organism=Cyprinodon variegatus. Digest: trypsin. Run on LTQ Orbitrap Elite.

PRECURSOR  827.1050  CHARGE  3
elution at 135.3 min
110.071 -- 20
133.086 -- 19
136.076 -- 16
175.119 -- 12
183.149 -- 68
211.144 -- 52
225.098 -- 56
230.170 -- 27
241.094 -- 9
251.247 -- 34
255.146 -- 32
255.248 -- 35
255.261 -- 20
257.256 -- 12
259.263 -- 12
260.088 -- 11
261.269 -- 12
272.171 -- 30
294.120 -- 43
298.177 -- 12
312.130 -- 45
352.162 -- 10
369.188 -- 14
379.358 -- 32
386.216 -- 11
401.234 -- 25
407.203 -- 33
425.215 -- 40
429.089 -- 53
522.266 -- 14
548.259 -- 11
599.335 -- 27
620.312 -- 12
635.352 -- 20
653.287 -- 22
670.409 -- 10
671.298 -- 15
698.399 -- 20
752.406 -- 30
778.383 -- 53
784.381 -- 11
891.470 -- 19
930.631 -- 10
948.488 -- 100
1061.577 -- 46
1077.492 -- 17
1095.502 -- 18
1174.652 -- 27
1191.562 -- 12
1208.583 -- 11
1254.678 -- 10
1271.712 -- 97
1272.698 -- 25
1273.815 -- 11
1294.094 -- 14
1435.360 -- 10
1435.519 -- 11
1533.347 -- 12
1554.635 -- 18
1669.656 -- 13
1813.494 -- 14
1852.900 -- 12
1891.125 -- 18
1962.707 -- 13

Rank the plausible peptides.
SHSIPLSDGNSIPLIGLGTYANPR
ID confidence: 99%

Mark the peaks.
110.071: H immonium, 136.076: Y immonium, 175.119: y1, 183.149: internal-IP-28, 211.144: internal-IP, 225.098: b2, 255.146: y2-17, 260.088: internal-SDG, 272.171: y2, 294.120: b3-18, 298.177: internal-SIP, 312.130: b3, 369.188: y3-17, 386.216: y3, 407.203: b4-18, 425.215: b4, 522.266: b5, 548.259: b11(2+), 620.312: y5, 635.352: b6, 752.406: y22(3+), 778.383: y7, 891.470: y8, 948.488: y9, 1061.577: y10, 1077.492: b11-18, 1095.502: b11, 1174.652: y11, 1191.562: b12-17, 1208.583: b12, 1254.678: y12-17, 1271.712: y12